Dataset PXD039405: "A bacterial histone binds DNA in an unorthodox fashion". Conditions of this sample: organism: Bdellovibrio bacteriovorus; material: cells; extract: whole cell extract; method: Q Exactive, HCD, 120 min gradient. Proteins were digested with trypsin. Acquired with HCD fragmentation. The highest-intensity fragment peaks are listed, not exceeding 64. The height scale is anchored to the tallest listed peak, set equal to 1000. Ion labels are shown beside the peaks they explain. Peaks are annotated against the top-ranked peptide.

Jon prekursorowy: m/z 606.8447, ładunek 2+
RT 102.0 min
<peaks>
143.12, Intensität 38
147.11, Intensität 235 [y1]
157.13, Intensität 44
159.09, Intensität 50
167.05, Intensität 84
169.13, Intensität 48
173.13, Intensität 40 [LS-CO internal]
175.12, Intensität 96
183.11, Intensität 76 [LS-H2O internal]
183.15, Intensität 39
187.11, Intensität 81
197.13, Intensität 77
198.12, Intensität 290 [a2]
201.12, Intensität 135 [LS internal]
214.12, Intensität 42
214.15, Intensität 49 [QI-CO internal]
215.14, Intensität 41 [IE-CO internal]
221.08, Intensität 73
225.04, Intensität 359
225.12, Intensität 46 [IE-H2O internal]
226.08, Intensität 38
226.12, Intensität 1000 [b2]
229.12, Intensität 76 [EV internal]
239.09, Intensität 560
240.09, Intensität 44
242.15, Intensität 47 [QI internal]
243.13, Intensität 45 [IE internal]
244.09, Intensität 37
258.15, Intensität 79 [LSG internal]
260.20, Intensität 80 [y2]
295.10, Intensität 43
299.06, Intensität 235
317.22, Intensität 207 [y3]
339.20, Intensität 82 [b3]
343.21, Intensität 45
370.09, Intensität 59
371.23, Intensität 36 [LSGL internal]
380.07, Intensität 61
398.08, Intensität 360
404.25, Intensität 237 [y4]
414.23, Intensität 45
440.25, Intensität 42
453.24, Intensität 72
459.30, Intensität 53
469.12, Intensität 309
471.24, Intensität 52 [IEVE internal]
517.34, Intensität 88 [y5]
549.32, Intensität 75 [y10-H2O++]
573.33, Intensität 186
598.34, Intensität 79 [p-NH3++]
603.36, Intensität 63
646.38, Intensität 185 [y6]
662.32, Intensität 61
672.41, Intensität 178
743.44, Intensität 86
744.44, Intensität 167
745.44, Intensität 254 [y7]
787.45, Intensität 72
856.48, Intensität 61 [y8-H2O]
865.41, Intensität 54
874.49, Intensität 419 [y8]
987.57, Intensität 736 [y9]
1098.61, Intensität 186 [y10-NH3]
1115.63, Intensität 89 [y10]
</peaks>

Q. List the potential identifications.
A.
* PQIEVELSGLK, near certain

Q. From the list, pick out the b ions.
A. b2 and b3.